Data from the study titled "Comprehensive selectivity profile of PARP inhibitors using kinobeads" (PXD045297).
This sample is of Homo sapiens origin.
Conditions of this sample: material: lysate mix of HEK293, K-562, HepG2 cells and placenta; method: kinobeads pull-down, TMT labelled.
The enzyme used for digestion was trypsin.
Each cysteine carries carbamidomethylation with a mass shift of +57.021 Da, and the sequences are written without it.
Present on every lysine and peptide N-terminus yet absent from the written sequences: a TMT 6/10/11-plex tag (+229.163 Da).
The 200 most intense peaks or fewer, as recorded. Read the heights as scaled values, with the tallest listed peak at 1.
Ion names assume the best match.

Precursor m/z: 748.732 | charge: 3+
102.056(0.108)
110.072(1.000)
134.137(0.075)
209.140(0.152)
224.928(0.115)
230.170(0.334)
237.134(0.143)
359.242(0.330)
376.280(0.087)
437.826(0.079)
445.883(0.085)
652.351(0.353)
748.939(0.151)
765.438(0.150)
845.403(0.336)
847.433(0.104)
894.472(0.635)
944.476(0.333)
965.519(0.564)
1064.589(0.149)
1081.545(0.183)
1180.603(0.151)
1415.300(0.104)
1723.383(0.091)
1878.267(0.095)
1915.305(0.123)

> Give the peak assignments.
y3 at 359.242 | y7 at 845.403 | y8 at 944.476 | y9 at 1081.545 | y10 at 1180.603 | y15 2+ at 847.433 | b4 at 652.351 | b5 at 765.438 | b6 at 894.472 | b7 at 965.519 | b8 at 1064.589 | int VH-CO at 209.140 | int VH at 237.134 | immonium E at 102.056 | immonium H at 110.072 | intact tag at 230.170

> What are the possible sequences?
{"GYTTLEAVVHVNQEDLAR": "99%"}